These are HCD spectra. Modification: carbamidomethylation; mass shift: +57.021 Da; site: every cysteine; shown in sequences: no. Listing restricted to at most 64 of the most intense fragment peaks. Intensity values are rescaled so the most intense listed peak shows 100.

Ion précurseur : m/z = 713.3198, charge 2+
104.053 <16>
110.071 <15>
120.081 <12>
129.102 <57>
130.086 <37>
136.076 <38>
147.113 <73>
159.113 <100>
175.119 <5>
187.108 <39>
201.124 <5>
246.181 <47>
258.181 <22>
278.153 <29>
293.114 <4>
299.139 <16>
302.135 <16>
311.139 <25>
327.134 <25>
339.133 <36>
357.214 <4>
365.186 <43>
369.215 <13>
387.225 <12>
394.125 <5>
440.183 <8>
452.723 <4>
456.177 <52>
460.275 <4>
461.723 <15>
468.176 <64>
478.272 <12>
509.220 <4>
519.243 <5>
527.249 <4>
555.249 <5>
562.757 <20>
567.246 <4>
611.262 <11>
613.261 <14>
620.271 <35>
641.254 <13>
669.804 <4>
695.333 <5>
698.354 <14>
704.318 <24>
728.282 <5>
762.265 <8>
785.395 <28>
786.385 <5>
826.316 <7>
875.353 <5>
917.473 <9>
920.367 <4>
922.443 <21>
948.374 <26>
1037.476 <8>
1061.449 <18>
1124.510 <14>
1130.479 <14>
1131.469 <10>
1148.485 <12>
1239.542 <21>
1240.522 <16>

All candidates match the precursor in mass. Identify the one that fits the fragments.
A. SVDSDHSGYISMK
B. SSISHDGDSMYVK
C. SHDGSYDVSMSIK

Answer: A

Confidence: 0.99
Fragment annotation: {"159.113": "a2", "147.113": "y1", "129.102": "y1-H2O", "365.186": "y3", "187.108": "b2", "136.076": "imm Y", "130.086": "y1-NH3", "620.271": "y11^2", "278.153": "y2", "785.395": "y7", "948.374": "b9", "704.318": "precursor-H2O^2", "1239.542": "y11", "922.443": "y8", "562.757": "y10^2", "1061.449": "b10", "104.053": "imm M", "302.135": "b3", "461.723": "y8^2", "110.071": "imm H", "698.354": "y6", "1124.510": "y10", "613.261": "a6", "1130.479": "b11-H2O", "641.254": "b6", "1148.485": "b11", "478.272": "y4", "611.262": "y11-H2O^2", "1037.476": "y9", "201.124": "int. IS", "728.282": "b7", "519.243": "y9^2", "452.723": "y8-H2O^2", "669.804": "y12^2"}